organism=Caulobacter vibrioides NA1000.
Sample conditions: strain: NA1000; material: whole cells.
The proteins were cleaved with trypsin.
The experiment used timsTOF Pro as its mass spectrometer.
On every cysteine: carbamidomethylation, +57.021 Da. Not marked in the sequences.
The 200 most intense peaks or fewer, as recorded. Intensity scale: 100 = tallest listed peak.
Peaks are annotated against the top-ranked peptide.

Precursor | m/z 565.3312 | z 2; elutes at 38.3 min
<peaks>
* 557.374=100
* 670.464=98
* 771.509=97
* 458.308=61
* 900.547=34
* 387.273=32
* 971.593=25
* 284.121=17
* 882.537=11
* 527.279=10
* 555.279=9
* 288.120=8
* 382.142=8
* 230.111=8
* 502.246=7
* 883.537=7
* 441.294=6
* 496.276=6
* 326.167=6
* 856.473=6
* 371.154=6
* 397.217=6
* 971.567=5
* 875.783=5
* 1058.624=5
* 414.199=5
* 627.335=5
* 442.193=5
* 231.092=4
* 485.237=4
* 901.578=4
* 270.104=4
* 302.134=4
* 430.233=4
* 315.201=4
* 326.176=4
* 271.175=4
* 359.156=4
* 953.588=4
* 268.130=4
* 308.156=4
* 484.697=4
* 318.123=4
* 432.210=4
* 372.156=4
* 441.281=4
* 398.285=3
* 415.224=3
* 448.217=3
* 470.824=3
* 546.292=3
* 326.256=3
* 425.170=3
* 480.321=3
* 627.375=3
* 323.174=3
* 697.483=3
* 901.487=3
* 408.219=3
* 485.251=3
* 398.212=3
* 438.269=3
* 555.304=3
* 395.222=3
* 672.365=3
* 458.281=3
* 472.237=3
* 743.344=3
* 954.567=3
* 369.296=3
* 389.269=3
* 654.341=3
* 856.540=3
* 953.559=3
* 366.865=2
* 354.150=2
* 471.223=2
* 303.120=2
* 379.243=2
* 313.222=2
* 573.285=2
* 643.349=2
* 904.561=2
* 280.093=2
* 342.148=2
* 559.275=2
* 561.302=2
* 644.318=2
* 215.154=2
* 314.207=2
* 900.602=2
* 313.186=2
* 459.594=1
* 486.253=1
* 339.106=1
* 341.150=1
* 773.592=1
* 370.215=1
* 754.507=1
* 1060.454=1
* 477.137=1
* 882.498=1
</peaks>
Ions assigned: 387.273 y(3), 458.308 y(4), 557.374 y(5), 670.464 y(6), 771.509 y(7), 900.547 y(8), 971.593 y(9), 1058.624 y(10), 230.111 b(3), 359.156 b(4), 573.285 b(6), 672.365 b(7), 856.473 b(9), 441.281 y(4)-NH3, 882.537 y(8)-H2O, 953.588 y(9)-H2O, 954.567 y(9)-NH3, 341.150 b(4)-H2O, 442.193 b(5)-H2O, 555.279 b(6)-H2O, 654.341 b(7)-H2O, 288.120 int. SAE, 302.134 int. AET, 314.207 int. TLV, 883.537 y(8)-H2O 13C
Interpretation: ASAETLVALVR
Match confidence: 0.99
Mass error: -2.1 ppm | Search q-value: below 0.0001 | Organism: Caulobacter vibrioides | Neutral mass: 1128.648 Da | Order not shown by the fragments: V10-R11